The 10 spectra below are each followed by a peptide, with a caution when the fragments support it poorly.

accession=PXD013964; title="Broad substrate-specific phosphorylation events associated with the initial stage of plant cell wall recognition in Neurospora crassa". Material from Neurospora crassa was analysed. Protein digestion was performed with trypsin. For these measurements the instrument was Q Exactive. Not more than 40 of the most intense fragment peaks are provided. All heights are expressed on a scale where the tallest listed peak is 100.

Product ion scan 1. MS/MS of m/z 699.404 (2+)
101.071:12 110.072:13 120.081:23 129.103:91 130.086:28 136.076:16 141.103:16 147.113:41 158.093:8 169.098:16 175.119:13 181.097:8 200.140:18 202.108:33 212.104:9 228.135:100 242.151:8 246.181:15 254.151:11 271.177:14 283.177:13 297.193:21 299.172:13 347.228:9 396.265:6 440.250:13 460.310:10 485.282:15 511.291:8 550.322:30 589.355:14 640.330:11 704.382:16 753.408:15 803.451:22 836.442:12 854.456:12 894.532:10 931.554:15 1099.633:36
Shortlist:
* GGLAPAKVDELTVK, 0.99
Matched peaks: y1-H2O at 129.103, y1-NH3 at 130.086, internal AP-CO at 141.103, y1 at 147.113, internal AP at 169.098, a3 at 200.140, b3 at 228.135, internal GLA at 242.151, y2 at 246.181, a4 at 271.177, internal PAK at 297.193, b4 at 299.172, y3 at 347.228, y4 at 460.310, internal PAKVD at 511.291, y10 2+ at 550.322, y5 at 589.355, internal PAKVDE at 640.330, y6 at 704.382, y7 at 803.451, y8 at 931.554, y10 at 1099.633

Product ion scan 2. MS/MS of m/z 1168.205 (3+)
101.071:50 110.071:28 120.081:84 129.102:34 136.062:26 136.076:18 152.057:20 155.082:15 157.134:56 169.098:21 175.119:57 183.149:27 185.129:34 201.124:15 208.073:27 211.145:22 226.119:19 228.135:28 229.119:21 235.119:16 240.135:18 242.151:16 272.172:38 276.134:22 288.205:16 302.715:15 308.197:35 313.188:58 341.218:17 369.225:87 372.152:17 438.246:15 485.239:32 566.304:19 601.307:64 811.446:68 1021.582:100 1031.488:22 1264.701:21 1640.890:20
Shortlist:
* AIQFGFDES(ph)PAITHST(ph)PHAAGSVPIPIPGSNAR, 0.30
* AIQFGFDES(ph)PAITHS(ph)TPHAAGSVPIPIPGSNAR, 0.20
* AIQFGFDES(ph)PAIT(ph)HSTPHAAGSVPIPIPGSNAR, 0.20
* AIQFGFDESPAIT(ph)HST(ph)PHAAGSVPIPIPGSNAR, 0.10
* anything else, 0.20
Too few site-determining ions to place the modification firmly.
Matched peaks under the best match: immonium Q at 101.071, immonium H at 110.071, immonium F at 120.081, internal PG at 155.082, a2 at 157.134, internal PA at 169.098, y1 at 175.119, internal PI-CO at 183.149, b2 at 185.129, internal PI at 211.145, internal PH at 235.119, internal IQ at 242.151, internal QF at 276.134, internal PIP at 308.197, b3 at 313.188, y6 at 601.307, y8 at 811.446, y10 at 1021.582, y13 at 1264.701, y17 at 1640.890

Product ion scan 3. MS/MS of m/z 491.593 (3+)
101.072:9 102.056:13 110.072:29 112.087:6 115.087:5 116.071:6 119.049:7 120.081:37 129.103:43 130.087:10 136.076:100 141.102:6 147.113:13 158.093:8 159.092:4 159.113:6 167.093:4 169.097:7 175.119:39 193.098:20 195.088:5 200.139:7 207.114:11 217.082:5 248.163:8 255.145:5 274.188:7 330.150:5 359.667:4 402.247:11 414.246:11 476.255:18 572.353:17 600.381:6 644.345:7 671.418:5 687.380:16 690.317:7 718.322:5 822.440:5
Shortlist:
* LKEAQSEDGLQVR, 0.90
Matched peaks: immonium Q at 101.072, immonium E at 102.056, immonium R-NH3 at 112.087, y1-NH3 at 158.093, y1 at 175.119, y2 at 274.188, y3 at 402.247, y5 at 572.353, y6 at 687.380

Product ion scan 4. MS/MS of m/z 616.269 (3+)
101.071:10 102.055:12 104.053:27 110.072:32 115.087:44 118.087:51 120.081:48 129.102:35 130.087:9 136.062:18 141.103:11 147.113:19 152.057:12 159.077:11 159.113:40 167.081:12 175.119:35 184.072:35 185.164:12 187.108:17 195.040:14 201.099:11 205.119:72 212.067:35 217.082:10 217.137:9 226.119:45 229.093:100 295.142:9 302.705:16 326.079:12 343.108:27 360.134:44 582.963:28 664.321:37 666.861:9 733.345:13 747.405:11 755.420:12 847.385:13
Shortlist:
* NNMLNS(ph)PPAHFNPQSV, 0.90
Matched peaks: immonium Q at 101.071, immonium M at 104.053, immonium H at 110.072, y1 at 118.087, immonium F at 120.081, y2-H2O at 187.108, a2 at 201.099, y2 at 205.119, b2-NH3 at 212.067, internal PQ at 226.119, b2 at 229.093, b3-NH3 at 343.108, b3 at 360.134, internal PPAHFN at 664.321

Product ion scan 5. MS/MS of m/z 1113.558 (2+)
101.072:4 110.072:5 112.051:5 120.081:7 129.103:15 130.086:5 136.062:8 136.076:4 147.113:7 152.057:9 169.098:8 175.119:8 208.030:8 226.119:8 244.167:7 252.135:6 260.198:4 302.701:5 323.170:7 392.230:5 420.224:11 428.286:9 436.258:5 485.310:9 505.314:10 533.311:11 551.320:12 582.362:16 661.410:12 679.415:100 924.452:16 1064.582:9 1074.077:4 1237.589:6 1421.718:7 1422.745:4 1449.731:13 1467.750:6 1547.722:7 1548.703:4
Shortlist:
* DAGSGSLPRT(ph)PTDLVPPGPALK, 0.50
* DAGS(ph)GSLPRTPTDLVPPGPALK, 0.15
* DAGSGS(ph)LPRTPTDLVPPGPALK, 0.10
* DAGSGSLPRTPT(ph)DLVPPGPALK, 0.05
Too few site-determining ions to place the modification firmly.
Matched peaks under the best match: y1-H2O at 129.103, y1-NH3 at 130.086, y1 at 147.113, internal PA at 169.098, internal GPA at 226.119, internal PPG at 252.135, y2 at 260.198, internal PGPA at 323.170, internal PPGPA at 420.224, y4 at 428.286, internal PGPAL at 436.258, y5 at 485.310, internal PPGPAL at 533.311, y6 at 582.362, y7 at 679.415, b10-H3PO4 at 924.452, prec-H3PO4 2+ at 1064.582, b13-H3PO4 at 1237.589, b15-H3PO4 at 1449.731, b15 at 1547.722

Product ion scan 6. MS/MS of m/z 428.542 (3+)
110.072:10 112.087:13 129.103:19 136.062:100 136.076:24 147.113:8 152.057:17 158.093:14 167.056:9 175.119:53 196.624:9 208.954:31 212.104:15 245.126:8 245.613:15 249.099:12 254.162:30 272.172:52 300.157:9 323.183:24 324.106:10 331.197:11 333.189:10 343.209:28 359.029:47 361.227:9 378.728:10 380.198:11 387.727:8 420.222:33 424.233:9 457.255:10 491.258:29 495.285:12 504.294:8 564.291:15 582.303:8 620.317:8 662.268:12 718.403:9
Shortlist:
* RPS(ph)TASIASASR, 0.65
* RPST(ph)ASIASASR, 0.20
* RPSTAS(ph)IASASR, 0.10
Too few site-determining ions to place the modification firmly.
Matched peaks under the best match: immonium R-NH3 at 112.087, y1-NH3 at 158.093, y1 at 175.119, y2-NH3 at 245.126, b2 at 254.162, b3-H3PO4 at 323.183, y3 at 333.189, y4 at 420.222, b4-H3PO4 at 424.233, y5 at 491.258, b6-H3PO4 at 582.303, b6-H2O at 662.268

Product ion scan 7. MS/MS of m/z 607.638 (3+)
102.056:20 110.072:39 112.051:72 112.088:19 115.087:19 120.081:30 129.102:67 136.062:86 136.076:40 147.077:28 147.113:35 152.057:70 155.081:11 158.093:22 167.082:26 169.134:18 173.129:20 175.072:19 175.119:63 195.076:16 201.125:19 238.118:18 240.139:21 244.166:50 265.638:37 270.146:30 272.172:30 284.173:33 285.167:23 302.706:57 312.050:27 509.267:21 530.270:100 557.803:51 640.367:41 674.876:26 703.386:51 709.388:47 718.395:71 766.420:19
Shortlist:
* SSISS(ph)PIRGGGVLPGNSR, 0.90
Matched peaks: immonium R-NH3 at 112.088, a2 at 147.077, y1-NH3 at 158.093, b2 at 175.072, y1 at 175.119, y5 2+ at 265.638, b3-H2O at 270.146, y5 at 530.270, y13 2+ at 640.367, y14-H3PO4 2+ at 674.876, y15-H3PO4 2+ at 718.395

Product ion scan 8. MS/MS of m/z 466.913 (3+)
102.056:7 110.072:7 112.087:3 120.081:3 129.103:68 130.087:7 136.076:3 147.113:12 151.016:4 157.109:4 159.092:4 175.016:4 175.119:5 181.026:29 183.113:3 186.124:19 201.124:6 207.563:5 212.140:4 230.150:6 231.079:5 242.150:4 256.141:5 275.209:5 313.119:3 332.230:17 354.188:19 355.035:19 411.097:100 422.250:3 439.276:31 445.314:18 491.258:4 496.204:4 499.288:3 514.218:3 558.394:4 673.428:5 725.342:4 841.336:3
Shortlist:
* TKS(ph)SLEDILGKK, 0.50
* TKSS(ph)LEDILGKK, 0.45
Too few site-determining ions to place the modification firmly.
Matched peaks under the best match: immonium E at 102.056, y1-H2O at 129.103, y1-NH3 at 130.087, y1 at 147.113, b2-H2O at 212.140, b2 at 230.150, y2 at 275.209, y3 at 332.230, y4 at 445.314, b5-H3PO4 at 499.288, y5 at 558.394, y6 at 673.428, b7 at 841.336

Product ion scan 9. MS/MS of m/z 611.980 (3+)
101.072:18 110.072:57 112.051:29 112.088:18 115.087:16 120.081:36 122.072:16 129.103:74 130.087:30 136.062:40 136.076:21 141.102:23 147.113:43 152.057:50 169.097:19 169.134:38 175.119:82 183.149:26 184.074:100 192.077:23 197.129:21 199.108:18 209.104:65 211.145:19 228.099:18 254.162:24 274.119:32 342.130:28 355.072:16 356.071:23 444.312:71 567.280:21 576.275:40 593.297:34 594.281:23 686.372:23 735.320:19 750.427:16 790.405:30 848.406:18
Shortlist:
* RPS(ph)SGGILPVTIGSQER, 0.45
* RPSS(ph)GGILPVTIGSQER, 0.40
Too few site-determining ions to place the modification firmly.
Matched peaks under the best match: immonium Q at 101.072, immonium R-NH3 at 112.088, y1 at 175.119, b2 at 254.162, y5 at 576.275, b7 at 735.320, b8-H3PO4 at 750.427, y7 at 790.405, b8 at 848.406

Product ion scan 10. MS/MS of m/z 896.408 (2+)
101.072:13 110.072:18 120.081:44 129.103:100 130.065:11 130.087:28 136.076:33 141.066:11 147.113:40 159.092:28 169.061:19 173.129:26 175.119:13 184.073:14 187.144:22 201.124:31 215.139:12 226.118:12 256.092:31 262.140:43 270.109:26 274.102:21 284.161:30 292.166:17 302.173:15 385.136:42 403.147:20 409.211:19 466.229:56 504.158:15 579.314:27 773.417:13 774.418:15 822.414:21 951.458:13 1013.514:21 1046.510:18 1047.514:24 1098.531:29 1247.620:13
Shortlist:
* (ac)-SGTDYKFEGWLGFDK, 0.90
Matched peaks: immonium F at 120.081, y1-H2O at 129.103, y1-NH3 at 130.087, immonium Y at 136.076, y1 at 147.113, immonium W at 159.092, b2-H2O at 169.061, internal GTD-H2O at 256.092, y2 at 262.140, b3-H2O at 270.109, internal GTD at 274.102, internal YK at 292.166, b4-H2O at 385.136, b4 at 403.147, y3 at 409.211, y4 at 466.229, y5 at 579.314, y7 at 822.414, y8 at 951.458, y9 at 1098.531